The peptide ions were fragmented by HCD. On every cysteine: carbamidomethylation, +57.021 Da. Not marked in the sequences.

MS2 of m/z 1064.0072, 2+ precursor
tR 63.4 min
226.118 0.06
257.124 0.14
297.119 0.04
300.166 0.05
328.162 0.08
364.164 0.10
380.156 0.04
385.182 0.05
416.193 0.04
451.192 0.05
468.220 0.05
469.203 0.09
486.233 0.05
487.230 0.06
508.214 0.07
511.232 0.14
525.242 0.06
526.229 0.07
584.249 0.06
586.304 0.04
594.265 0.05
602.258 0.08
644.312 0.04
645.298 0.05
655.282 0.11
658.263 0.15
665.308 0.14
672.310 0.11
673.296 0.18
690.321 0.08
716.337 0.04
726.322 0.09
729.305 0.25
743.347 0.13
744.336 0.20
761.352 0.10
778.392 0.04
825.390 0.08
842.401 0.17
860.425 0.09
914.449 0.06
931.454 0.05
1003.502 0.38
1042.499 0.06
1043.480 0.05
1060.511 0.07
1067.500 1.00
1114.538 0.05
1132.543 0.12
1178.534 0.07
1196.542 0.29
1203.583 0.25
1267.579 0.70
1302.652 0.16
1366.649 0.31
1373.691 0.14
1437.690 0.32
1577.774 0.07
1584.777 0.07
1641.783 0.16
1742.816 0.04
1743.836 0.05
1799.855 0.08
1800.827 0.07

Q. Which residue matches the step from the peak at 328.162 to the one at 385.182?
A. The gap amounts to 57.020; the matching residue is glycine (G) at residue mass 57.021.

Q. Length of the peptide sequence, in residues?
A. It has 21 residues.

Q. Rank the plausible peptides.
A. AANAGTGFAVAEPQIAM(ox)FCGK
Confidence: 99%
Other contenders: none

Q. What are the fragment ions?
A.
  226.118 PQ internal
  257.124 b3
  300.166 a4
  328.162 b4
  364.164 y3
  385.182 b5
  468.220 b6-H2O
  469.203 b6-NH3
  486.233 b6
  511.232 y4
  525.242 b7-H2O
  526.229 b7-NH3
  658.263 y5
  665.308 y6-CH4SO
  672.310 b8-H2O
  673.296 b8-NH3
  690.321 b8
  729.305 y6
  743.347 b9-H2O
  744.336 b9-NH3
  761.352 b9
  778.392 y7-CH4SO
  842.401 y7
  860.425 b10
  914.449 b11-NH3
  931.454 b11
  1003.502 y9-CH4SO
  1042.499 b12-H2O
  1043.480 b12-NH3
  1060.511 b12
  1067.500 y9
  1132.543 y10-CH4SO
  1178.534 y10-H2O
  1196.542 y10
  1203.583 y11-CH4SO
  1267.579 y11
  1302.652 y12-CH4SO
  1366.649 y12
  1373.691 y13-CH4SO
  1437.690 y13
  1577.774 y15-CH4SO
  1641.783 y15
  1742.816 y16
  1799.855 y17

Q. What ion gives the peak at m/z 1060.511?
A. That peak, m/z 1060.511, is b12: the first 12 residues (AANAGTGFAVAE), charge 1+.

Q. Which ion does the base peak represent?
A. m/z 1067.500, ion y9, the last 9 residues (PQIAMFCGK), charge 1+.